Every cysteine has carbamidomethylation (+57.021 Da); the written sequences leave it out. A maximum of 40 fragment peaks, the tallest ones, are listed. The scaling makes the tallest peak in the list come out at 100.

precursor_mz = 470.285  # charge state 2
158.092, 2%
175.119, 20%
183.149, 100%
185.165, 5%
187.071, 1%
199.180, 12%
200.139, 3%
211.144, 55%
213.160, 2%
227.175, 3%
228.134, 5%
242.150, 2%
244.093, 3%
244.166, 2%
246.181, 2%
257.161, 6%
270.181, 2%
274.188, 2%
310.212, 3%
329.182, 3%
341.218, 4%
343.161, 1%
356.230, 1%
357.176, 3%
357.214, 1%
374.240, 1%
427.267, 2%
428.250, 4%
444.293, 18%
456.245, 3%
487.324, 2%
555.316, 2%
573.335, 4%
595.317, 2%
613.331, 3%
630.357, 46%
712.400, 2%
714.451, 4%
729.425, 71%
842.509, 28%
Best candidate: PLVGEGLVR, secure
Mods: none | Intensity explained: 87% | Bonds covered: 7 of 8 | Observed mass: 938.555 Da | Termini: one end was not made by the enzyme
Ions assigned: 175.119 = y1+, 274.188 = y2+, 444.293 = y4+, 573.335 = y5+, 630.357 = y6+, 729.425 = y7+, 842.509 = y8+, 211.144 = b2+, 310.212 = b3+, 158.092 = y1-NH3+, 257.161 = y2-NH3+, 427.267 = y4-NH3+, 613.331 = y6-NH3+, 712.400 = y7-NH3+, 183.149 = a2+, 185.165 = internal LV-CO, 187.071 = internal GE, 213.160 = internal LV, 244.093 = internal GEG, 270.181 = internal LVG, 343.161 = internal VGEG, 357.176 = internal GEGL

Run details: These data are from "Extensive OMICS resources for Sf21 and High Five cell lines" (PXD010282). Organisms in this study: Spodoptera frugiperda and Trichoplusia ni. The proteins were cleaved with trypsin. Fragment peaks have been charge-reduced to 1+ wherever their charge could be determined.